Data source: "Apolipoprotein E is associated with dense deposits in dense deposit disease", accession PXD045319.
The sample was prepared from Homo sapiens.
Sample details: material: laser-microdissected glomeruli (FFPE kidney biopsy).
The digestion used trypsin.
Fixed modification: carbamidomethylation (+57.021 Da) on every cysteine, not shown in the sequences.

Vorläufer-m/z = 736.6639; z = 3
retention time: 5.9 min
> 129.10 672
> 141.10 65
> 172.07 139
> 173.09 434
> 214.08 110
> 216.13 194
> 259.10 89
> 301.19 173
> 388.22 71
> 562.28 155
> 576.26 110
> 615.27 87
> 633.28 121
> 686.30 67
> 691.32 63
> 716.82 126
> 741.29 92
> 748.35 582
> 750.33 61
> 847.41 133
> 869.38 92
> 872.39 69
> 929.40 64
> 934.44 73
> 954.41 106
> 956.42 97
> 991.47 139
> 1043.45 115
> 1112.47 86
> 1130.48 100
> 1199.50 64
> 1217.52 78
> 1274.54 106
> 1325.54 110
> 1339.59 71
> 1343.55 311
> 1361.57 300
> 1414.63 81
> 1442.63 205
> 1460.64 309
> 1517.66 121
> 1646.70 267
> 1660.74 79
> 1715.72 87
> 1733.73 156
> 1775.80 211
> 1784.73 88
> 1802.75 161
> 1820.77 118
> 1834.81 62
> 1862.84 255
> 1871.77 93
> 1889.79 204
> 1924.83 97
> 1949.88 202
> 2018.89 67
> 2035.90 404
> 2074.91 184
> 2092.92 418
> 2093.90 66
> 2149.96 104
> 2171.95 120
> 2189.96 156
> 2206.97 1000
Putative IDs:
1. KVDRCTSNPCANGGQ(deam)CLNR: 0.25
Peak assignments: y4 = 562.28 | y5 = 691.32 | y6 = 748.35 | b14-H2O 2+ = 750.33 | b7 = 847.41 | y12 = 1361.57 | b13-H2O = 1442.63 | b13 = 1460.64 | b14 = 1517.66 | b15 = 1646.70